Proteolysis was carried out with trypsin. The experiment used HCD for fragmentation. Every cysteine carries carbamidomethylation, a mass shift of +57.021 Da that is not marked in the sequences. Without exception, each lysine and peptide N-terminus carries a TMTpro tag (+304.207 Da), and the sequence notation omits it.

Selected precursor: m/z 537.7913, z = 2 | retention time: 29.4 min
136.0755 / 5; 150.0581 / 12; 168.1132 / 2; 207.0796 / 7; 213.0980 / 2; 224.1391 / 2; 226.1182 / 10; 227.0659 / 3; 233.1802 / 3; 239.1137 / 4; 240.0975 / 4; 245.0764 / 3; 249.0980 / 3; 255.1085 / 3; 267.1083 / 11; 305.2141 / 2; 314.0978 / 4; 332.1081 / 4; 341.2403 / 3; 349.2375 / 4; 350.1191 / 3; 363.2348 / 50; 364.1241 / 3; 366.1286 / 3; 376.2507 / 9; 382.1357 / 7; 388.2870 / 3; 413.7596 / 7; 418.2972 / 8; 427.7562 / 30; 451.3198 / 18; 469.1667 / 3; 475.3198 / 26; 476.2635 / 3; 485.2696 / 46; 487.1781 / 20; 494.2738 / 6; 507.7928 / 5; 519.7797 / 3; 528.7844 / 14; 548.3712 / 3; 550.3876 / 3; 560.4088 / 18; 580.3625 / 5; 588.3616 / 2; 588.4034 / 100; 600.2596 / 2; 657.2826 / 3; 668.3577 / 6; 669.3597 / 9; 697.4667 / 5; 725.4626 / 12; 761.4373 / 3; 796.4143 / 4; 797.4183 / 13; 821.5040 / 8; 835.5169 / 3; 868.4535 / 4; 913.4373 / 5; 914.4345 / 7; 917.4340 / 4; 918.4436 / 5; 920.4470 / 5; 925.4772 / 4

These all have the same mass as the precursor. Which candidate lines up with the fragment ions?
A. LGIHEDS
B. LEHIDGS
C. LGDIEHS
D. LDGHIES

Choice A, LGIHEDS.

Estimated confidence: almost certain
Annotated peaks: 350.12 (y3), 487.18 (y4), 600.26 (y5), 657.28 (y6), 418.30 (b1), 475.32 (b2), 588.40 (b3), 725.46 (b4), 363.23 (b4 2+), 427.76 (b5 2+), 485.27 (b6 2+), 332.11 (y3-H2O), 469.17 (y4-H2O), 476.26 (b6-H2O 2+), 560.41 (a3), 697.47 (a4), 528.78 (precursor-H2O 2+), 227.07 (internal-ED-H2O), 239.11 (internal-HE-CO), 245.08 (internal-ED), 249.10 (internal-HE-H2O), 267.11 (internal-HE), 364.12 (internal-HED-H2O), 382.14 (internal-HED), 305.21 (cleaved tag)